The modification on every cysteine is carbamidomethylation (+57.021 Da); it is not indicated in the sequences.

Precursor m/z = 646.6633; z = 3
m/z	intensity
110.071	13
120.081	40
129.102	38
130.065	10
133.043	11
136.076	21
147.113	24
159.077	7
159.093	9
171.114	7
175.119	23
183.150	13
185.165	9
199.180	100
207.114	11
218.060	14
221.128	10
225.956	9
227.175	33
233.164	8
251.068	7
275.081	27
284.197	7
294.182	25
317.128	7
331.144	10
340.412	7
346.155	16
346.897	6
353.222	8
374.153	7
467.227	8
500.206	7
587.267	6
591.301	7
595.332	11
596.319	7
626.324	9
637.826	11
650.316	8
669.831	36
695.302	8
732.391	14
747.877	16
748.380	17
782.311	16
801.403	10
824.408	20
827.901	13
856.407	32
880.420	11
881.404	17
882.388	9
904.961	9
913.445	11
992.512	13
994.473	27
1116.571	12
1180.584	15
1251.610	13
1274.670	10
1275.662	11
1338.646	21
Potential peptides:
  ILGCGVSASTM[Oxidation]LHGMIFK	0.90
  ILGCGVSASTMLHGM[Oxidation]IFK	0.10
Too few site-determining ions to place the modification firmly.
Elemental formula: C84H140N22O24S3 | Theoretical neutral mass: 1936.9573 Da | Share of listed intensity explained: 62% | Cleavages seen: 11 of 17 | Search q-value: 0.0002 | Source protein: T-complex protein 1 subunit theta (LOC118301188, A0A8D3C826) | Protein positions: 207-224 | Taxon: Scophthalmus maximus | Residues whose order the peaks leave open: G5-V6, S9-T10, M11-L12, G14-I16
Annotation for the leading candidate: y1 147.113; y2 294.182; y5 595.332; y6 732.391; y8 992.512; y10 1180.584; y11 1251.610; y11++ 626.324; y12 1338.646; y12++ 669.831; y14++ 747.877; y15++ 827.901; y16++ 856.407; b2 227.175; b3 284.197; y1-H2O 129.102; y16-CH4SO++ 824.408; a2 199.180; int. SA 159.077; int. LG 171.114; int. GC 218.060; int. GCG 275.081; int. CGV 317.128; int. LGC 331.144; int. GCGV 374.153; imm. H 110.071; imm. F 120.081; imm. C(cam) 133.043; y14++ iso1 748.380

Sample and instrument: In terms of species, the sample is from Scophthalmus maximus. Sample conditions: material: liver lipid droplets; time: 48 hours post-injection; treatment: PBS injection (control). Digestion enzyme: trypsin. MS instrument: Q Exactive HF | fragmentation: HCD.